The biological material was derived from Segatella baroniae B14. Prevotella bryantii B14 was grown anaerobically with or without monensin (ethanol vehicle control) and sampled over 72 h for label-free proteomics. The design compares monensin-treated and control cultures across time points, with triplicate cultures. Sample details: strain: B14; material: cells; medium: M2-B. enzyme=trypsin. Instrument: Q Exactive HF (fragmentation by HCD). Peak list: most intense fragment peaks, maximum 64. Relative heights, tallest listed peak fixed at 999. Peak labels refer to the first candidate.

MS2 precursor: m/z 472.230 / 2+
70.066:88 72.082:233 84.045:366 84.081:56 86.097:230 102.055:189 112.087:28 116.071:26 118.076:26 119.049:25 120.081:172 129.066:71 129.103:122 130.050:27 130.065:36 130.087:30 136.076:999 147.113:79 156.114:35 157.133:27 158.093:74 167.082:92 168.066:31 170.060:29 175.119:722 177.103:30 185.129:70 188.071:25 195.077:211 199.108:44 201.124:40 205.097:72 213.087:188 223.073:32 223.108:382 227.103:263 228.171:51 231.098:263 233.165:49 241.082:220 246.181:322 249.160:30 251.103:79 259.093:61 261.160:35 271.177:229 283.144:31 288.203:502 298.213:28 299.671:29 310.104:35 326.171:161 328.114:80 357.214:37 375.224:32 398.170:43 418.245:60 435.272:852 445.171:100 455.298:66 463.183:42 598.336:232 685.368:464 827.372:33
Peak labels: y1 +R at 175.119 | y2 +L at 288.203 | y3 +F at 435.272 | y4 +Y at 598.336 | y4²⁺ at 299.671 | y5 +S at 685.368 | b2 +EE at 259.093 | y1-NH3 at 158.093 | y2-NH3 at 271.177 | y3-NH3 at 418.245 | b2-H2O at 241.082 | b3-H2O at 328.114 | a1 at 102.055 | a2 at 231.098 | int. SY-CO at 223.108 | int. FL-CO at 233.165 | int. SY at 251.103 | int. FL at 261.160 | int. SYF at 398.170 | imm E-H2O at 84.045 | imm L/I at 86.097 | imm R-NH3 at 112.087 | imm F at 120.081 | imm Y at 136.076
Top hit: EESYFLR (confidence 99%)
Mods: none
Formula: C43H62N10O14
Theoretical neutral mass: 942.4447 Da
Explained intensity: 68%
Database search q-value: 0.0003
From protein: Putative RagA protein (PBR_0001, D8DXH1)
Residues: 602-608
Species: Segatella baroniae
Observed mass: 942.445 Da